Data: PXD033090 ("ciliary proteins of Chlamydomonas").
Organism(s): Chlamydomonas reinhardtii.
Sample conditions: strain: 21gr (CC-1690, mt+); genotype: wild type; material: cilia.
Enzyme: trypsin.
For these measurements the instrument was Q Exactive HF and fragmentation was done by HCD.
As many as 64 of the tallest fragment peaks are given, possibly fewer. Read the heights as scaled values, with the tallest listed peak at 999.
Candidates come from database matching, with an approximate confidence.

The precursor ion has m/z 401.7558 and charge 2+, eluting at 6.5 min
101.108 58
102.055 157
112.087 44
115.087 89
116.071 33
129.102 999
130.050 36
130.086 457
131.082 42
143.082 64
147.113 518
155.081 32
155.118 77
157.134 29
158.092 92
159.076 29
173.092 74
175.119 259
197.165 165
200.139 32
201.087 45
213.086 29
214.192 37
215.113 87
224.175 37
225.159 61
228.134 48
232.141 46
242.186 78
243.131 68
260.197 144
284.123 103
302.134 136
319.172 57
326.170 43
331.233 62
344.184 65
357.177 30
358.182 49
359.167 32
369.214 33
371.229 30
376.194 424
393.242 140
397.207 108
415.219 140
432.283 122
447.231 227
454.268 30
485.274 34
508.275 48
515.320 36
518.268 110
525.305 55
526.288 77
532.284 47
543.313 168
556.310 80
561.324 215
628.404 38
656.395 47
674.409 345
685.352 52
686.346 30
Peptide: KLETAIK (prob. 0.99)
Mods: none
Calculated monoisotopic mass: 801.4960 Da
Matched intensity: 61%
Cleavages seen: 6 of 6
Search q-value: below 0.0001
Species: Chlamydomonas reinhardtii
Order not shown by the fragments: none
Fragment ions:
a1: 101.108
immonium E: 102.055
y1-H2O: 129.102
y1-NH3: 130.086
y1: 147.113
a2: 214.192
b2-H2O: 224.175
b2-NH3: 225.159
b2: 242.186
y2: 260.197
internal-ETA-H2O: 284.123
internal-ETA: 302.134
internal-LET-H2O: 326.170
y3: 331.233
internal-LET: 344.184
b3: 371.229
prec-NH3^2: 393.242
internal-LETA: 415.219
y4: 432.283
b4-H2O: 454.268
a5: 515.320
b5-H2O: 525.305
b5-NH3: 526.288
b5: 543.313
y5: 561.324
a6: 628.404
b6: 656.395
y6: 674.409
Another precursor seems to contribute: KNLEAEAAGSGR/3 at m/z 401.54, with y1 175.119, y2 232.141, y3 319.172, y4 376.194, y5 447.231, b4 485.274, y6 518.268, b5 556.310, b6 685.352